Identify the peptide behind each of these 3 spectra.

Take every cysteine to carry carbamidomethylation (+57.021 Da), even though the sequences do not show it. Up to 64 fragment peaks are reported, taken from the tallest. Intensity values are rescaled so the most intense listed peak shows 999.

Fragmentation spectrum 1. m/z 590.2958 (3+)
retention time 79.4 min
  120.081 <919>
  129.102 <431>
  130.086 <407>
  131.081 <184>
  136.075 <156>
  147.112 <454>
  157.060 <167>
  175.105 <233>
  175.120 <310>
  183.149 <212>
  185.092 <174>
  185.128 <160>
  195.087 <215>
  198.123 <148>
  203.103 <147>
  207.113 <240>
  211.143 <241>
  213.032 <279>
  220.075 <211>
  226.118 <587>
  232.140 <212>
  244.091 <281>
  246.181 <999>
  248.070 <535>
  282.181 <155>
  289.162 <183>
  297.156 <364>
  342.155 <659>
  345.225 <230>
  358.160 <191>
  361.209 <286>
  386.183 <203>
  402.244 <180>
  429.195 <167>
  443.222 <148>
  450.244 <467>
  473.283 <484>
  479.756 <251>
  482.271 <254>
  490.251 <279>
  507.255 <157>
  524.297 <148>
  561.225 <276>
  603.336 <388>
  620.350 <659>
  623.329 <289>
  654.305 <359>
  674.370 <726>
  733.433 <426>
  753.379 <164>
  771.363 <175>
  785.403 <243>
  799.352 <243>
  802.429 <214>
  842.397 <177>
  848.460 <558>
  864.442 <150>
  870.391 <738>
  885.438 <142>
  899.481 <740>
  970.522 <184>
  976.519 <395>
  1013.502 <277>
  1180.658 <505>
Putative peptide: SCFGHPLAPQALEDVK
Probability correct: 99%
Modified residues: only the fixed ones; Matched intensity: 62%; Bond coverage: 11 of 15
Fragment assignments:
imm F 120.081
y1-H2O 129.102
y1-NH3 130.086
y1 147.112
internal PL-CO 183.149
internal LA 185.128
internal GH 195.087
internal PQ-CO 198.123
internal PL 211.143
a2 220.075
internal PQ 226.118
y2 246.181
b2 248.070
internal PLA 282.181
internal APQ 297.156
internal FGH 342.155
internal LED 358.160
y3 361.209
internal ALED 429.195
y8++ 450.244
y4 490.251
y5 603.336
internal PQALED 654.305
y6 674.370
a7 771.363
y7-NH3 785.403
b7 799.352
y7 802.429
a8 842.397
b8 870.391
y8 899.481
y9 970.522
y11 1180.658

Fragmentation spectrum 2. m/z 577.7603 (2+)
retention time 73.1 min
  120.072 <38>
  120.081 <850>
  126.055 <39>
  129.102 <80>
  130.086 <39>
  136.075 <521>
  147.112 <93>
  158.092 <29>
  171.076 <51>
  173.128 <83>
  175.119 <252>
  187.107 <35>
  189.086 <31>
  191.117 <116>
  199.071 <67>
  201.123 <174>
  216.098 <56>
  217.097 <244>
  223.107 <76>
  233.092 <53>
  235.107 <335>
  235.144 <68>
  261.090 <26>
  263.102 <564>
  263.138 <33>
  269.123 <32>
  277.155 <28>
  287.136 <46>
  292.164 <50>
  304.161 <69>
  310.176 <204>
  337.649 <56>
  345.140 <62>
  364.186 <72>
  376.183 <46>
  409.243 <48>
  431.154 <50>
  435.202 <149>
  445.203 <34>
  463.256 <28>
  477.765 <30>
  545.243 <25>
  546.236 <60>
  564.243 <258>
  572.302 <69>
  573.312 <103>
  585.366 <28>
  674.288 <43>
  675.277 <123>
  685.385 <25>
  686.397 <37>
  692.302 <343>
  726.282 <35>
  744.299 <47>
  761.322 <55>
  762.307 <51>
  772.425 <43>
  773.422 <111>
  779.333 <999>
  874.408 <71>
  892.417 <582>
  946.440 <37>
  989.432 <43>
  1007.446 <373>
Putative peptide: FDLSQEMER
Probability correct: 99%
Modified residues: none; Matched intensity: 68%; Bond coverage: 8 of 8
Fragment assignments:
imm F 120.081
y1-NH3 158.092
internal LS-CO 173.128
y1 175.119
internal LS 201.123
internal SQ 216.098
a2 235.107
internal EM 261.090
b2 263.102
y2-NH3 287.136
y2 304.161
y5-H2O++ 337.649
internal SQE 345.140
b3 376.183
y3 435.202
b4-H2O 445.203
y4-H2O 546.236
y4 564.243
y5-H2O 674.288
y5-NH3 675.277
y5 692.302
y6-H2O 761.322
y6-NH3 762.307
y6 779.333
y7-H2O 874.408
y7 892.417
y8-H2O 989.432
y8 1007.446

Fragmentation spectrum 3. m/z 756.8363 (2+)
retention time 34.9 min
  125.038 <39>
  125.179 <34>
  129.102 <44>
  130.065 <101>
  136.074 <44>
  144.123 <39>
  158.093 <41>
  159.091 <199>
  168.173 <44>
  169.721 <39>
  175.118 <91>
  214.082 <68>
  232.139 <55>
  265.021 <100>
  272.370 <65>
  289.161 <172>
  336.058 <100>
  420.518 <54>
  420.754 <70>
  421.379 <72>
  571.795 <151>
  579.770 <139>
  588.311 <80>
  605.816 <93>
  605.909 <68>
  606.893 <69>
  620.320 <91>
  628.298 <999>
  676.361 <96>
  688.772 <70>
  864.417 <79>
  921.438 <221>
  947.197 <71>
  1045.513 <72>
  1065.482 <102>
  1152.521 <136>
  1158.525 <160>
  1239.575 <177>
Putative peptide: WSSSGSGSGSGSGSLGR
Probability correct: 90%
Modified residues: none; Matched intensity: 21%; Bond coverage: 6 of 16
Fragment assignments:
y1-NH3 158.093
imm W 159.091
y1 175.118
y2 232.139
y10 864.417
y11 921.438
y13 1065.482
y14 1152.521

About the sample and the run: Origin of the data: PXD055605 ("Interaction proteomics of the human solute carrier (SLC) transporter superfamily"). The sample originates from Homo sapiens. Affinity purification–mass spectrometry map of protein interactors for about 400 human solute carrier transporters, each expressed as a doxycycline-inducible strep-HA-tagged bait in HEK 293 cells. This subset holds two biological replicate pulldowns of a single bait, SLC15A3. The protease here was trypsin. Measured on Q Exactive (HCD).